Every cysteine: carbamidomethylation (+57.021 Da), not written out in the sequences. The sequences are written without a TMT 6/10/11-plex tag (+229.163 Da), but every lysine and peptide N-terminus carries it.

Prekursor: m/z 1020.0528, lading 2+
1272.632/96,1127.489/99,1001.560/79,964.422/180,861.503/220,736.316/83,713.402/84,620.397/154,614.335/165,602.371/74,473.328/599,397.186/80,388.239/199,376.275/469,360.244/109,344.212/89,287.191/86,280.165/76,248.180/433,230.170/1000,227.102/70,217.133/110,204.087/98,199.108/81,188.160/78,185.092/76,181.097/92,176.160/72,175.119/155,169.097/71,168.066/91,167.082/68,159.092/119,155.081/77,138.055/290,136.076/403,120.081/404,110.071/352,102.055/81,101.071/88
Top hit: GTPEVLGEMEFFPK
Est. probability: 99%
Other possibilities: none
Modifications: only the fixed ones
Chemical formula: C89[13C]8H149N17[15N]2O26S
Calculated mass: 2038.0851 Da
Mass error: +2.9 ppm
Protein match: Sodium/potassium-transporting ATPase subunit beta (ATP1B4, I3J2V5)
Residues: 261-274
Order not fixed by the main ion series: P3-E4, L6-E10
Marked peaks:
- Imm-E, 102.055
- Imm-F, 120.081
- cleaved tag, 230.170
- b1, 287.191
- a2, 360.244
- y1, 376.275
- b2, 388.239
- y2, 473.328
- b4, 614.335
- y3, 620.397
- b5, 713.402
- b10, 1272.632

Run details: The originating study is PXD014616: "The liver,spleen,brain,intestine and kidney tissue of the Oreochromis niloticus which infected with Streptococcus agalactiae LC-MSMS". Material from Oreochromis niloticus niloticus was analysed. The sample: fraction: 10. The protein sample was treated with trypsin for digestion. Acquired on Q Exactive with HCD.